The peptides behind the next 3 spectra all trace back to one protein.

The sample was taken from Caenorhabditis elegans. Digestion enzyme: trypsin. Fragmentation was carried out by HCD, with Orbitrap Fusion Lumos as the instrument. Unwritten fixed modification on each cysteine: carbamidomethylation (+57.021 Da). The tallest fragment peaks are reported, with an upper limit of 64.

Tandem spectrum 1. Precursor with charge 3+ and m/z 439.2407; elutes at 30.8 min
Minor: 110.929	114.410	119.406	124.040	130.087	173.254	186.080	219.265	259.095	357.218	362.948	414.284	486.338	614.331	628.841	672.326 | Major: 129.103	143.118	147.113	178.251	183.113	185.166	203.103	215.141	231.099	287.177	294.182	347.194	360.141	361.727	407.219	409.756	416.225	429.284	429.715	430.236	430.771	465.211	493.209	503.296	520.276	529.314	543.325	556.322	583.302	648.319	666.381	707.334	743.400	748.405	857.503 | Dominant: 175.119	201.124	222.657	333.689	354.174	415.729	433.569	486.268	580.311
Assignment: RLTDQEELRR
How sure: very high, 99%
Peak labels:
175.119 → y1+
222.657 → y3++
287.177 → y4++
415.729 → y6++
580.311 → y9++
486.268 → b4+
614.331 → b5+
556.322 → y4-NH3+
407.219 → y6-NH3++
433.569 → precursor-NH3+++

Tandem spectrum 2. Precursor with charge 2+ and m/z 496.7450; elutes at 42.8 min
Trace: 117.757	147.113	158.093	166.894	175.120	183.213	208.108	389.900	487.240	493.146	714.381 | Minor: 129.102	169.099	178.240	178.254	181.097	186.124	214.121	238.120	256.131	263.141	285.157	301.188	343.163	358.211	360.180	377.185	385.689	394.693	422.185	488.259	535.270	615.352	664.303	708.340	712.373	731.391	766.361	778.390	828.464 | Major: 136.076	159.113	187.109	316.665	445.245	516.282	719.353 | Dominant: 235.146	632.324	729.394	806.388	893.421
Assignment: VSSSPLSCR
How sure: very high, 99%
Peak labels:
175.120 → y1+
422.185 → y3+
535.270 → y4+
632.324 → y5+
316.665 → y5++
719.353 → y6+
360.180 → y6++
806.388 → y7+
893.421 → y8+
187.109 → b2+
158.093 → y1-NH3+
394.693 → y7-H2O++
169.099 → b2-H2O+
256.131 → b3-H2O+
343.163 → b4-H2O+
159.113 → a2+

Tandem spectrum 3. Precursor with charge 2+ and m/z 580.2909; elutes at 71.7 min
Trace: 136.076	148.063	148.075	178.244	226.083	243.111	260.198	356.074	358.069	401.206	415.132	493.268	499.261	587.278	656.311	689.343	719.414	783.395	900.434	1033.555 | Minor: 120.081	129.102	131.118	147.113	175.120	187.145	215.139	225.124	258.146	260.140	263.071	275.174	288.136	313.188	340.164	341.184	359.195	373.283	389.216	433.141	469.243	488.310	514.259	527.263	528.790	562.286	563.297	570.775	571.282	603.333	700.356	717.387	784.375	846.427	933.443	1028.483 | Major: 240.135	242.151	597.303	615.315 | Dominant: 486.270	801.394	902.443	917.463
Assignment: GSLTWEPNQK
How sure: very high, 99%
Peak labels:
147.113 → y1+
275.174 → y2+
389.216 → y3+
486.270 → y4+
615.315 → y5+
801.394 → y6+
902.443 → y7+
258.146 → b3+
359.195 → b4+
129.102 → y1-H2O+
469.243 → y4-NH3+
597.303 → y5-H2O+
784.375 → y6-NH3+
499.261 → y8-H2O++
240.135 → b3-H2O+
341.184 → b4-H2O+
527.263 → b5-H2O+
656.311 → b6-H2O+
187.145 → internal LT-CO
215.139 → internal LT
243.111 → internal NQ
260.140 → internal TW-CO
288.136 → internal TW
340.164 → internal PNQ

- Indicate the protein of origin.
  RNA-binding protein RO60 (rop-1, Q27274).

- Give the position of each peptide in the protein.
  RLTDQEELRR (411-420), GSLTWEPNQK (443-452), VSSSPLSCR (489-497).

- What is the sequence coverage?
  29 of the 643 residues, or 5%.